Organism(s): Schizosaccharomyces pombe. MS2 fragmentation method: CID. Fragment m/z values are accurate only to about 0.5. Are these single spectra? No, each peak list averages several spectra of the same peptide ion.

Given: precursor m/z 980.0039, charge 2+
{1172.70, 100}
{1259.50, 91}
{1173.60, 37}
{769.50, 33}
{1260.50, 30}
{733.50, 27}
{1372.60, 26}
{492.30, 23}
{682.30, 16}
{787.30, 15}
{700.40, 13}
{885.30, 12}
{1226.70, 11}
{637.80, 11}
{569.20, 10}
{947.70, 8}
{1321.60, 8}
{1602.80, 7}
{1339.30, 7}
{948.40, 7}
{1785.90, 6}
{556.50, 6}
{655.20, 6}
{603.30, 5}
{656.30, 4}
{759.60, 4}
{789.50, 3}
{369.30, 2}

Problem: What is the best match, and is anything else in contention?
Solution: GIWTELSPQDVLQM(ox)LGR (prob. 99%)

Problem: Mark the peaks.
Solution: 492.30 = y4, 569.20 = b5-H2O, 603.30 = y5-NH3, 682.30 = b6-H2O, 700.40 = b6, 733.50 = y6, 759.60 = a7, 769.50 = b7-H2O, 787.30 = b7, 947.70 = y8, 1172.70 = y10, 1173.60 = y10 iso1, 1226.70 = b11, 1259.50 = y11, 1260.50 = y11 iso1, 1321.60 = b12-H2O, 1372.60 = y12, 1602.80 = y14

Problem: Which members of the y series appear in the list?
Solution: y4, y6, y8, y10, y11, y12 and y14.

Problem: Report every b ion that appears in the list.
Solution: b6, b7 and b11.

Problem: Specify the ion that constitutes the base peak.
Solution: m/z 1172.70 is identified as y10, representing the last 10 residues (PQDVLQMLGR), charge 1+.